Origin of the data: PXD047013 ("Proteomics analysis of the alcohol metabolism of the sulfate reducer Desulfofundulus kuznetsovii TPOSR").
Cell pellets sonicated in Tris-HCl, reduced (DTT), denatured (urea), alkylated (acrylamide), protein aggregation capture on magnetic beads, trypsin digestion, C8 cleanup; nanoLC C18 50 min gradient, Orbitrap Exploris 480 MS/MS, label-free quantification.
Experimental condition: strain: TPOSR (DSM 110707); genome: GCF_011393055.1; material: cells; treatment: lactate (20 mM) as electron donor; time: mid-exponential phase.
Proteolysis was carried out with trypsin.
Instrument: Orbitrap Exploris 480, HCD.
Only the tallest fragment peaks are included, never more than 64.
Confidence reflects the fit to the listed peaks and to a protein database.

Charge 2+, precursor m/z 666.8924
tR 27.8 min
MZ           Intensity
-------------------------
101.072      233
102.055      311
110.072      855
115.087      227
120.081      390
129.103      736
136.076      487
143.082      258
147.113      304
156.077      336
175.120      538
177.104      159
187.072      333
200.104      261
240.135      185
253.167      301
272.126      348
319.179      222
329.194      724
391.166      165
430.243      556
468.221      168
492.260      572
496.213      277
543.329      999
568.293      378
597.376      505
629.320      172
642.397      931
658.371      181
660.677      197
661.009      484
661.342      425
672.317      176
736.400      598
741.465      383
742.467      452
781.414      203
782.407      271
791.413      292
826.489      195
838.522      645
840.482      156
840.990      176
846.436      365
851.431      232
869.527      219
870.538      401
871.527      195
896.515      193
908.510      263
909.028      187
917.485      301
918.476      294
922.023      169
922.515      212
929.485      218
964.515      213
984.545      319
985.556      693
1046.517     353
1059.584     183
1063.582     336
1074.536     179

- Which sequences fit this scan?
  LRVLDEVAYVR (0.90)

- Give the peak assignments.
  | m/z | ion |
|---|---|
| 102.055 | E immonium |
| 136.076 | Y immonium |
| 175.120 | y1 |
| 253.167 | b2-NH3 |
| 597.376 | b5 |
| 658.371 | p-NH3²⁺ |
| 736.400 | y6 |
| 851.431 | y7 |
| 896.515 | b8 |
| 964.515 | y8 |
| 1059.584 | b9 |
| 1063.582 | y9 |
Probably mixed in: AAGFDQVVLTPGR, 2+, precursor 665.86. Ions: b2 143.082, b3 200.104, y3 329.194, y4 430.243, y5 543.329, y6 642.397, y7 741.465, y8 869.527, y9 984.545